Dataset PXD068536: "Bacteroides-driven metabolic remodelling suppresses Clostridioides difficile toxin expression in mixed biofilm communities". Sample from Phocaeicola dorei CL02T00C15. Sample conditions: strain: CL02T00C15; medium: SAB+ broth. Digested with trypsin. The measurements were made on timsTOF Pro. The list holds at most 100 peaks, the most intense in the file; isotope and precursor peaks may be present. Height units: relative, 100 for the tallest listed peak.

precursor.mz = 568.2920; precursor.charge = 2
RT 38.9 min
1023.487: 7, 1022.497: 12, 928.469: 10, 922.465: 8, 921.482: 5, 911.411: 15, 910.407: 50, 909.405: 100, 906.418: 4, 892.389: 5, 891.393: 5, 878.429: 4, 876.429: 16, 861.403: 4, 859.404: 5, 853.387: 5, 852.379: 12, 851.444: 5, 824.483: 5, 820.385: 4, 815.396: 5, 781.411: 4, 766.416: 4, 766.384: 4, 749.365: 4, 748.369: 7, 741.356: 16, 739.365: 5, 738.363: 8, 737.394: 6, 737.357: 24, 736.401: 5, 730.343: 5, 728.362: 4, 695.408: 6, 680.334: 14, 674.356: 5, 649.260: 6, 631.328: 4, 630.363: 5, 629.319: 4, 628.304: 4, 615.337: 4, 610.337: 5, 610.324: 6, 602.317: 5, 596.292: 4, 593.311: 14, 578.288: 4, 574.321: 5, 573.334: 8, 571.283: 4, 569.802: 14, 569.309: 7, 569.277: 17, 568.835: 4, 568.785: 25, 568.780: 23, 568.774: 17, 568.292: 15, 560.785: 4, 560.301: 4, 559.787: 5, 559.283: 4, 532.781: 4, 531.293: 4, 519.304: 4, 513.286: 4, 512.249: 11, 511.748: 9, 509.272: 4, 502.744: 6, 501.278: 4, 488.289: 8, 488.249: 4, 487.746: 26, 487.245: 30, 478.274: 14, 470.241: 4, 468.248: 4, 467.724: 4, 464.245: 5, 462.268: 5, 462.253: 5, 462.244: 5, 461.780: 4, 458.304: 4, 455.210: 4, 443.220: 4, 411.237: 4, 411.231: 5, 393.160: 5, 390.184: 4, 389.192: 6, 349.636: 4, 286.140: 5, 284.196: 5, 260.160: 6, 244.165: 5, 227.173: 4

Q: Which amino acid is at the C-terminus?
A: Residue: arginine (R).

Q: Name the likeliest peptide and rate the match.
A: {"LLGDGSDFGVR": "firm"}

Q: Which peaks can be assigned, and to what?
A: 227.173 (b2) | 284.196 (b3) | 286.140 (int LGD) | 455.210 (y9++) | 478.274 (y4) | 502.744 (y10-H2O++) | 511.748 (y10++) | 512.249 (y10++ 13C) | 559.283 (precursor-H2O++) | 559.787 (precursor-NH3++) | 568.292 (precursor++) | 593.311 (y5) | 680.334 (y6) | 737.357 (y7) | 738.363 (y7 13C) | 739.365 (y7 13C2) | 852.379 (y8) | 853.387 (y8 13C) | 891.393 (y9-H2O) | 892.389 (y9-H2O 13C) | 909.405 (y9) | 910.407 (y9 13C) | 911.411 (y9 13C2) | 1022.497 (y10)
Another precursor seems to contribute: LTANYDIIGR [z=2] - 458.304 (y4) | 573.334 (y5) | 736.401 (y6) | 921.482 (y8)